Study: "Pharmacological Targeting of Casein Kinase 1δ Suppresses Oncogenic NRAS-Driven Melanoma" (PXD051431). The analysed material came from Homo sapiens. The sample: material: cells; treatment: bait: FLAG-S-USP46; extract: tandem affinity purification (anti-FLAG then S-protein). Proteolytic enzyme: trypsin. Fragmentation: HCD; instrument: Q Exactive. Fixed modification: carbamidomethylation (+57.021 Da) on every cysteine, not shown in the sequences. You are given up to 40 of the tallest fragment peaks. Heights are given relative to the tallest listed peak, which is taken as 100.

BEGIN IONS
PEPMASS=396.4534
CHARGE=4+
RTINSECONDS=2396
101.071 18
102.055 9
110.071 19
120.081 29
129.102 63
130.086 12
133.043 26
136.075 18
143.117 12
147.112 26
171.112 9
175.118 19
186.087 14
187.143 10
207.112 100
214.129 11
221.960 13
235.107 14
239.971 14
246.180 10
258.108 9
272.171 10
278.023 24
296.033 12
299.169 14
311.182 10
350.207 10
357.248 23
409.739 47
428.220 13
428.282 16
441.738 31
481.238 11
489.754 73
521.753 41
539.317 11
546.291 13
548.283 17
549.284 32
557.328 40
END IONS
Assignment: LGQELCGM[Oxidation]LHRPR, 0.99
Elemental formula: C65H111N23O19S2
Theoretical neutral mass: 1581.7868 Da
Error: -1.5 ppm
Backbone bonds with an ion: 6 of 12
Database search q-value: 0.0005
Organism: Homo sapiens
Residues the ladder does not order: L1-G2, E4-L5, G7-R11
Ion assignments: 489.754 = y8-CH4SO 2+, 409.739 = y7-CH4SO 2+, 521.753 = y8 2+, 441.738 = y7 2+, 133.043 = imm C(cam), 175.118 = y1, 110.071 = imm H, 101.071 = imm Q, 299.169 = b3, 143.117 = a2, 272.171 = y2, 171.112 = b2, 102.055 = imm E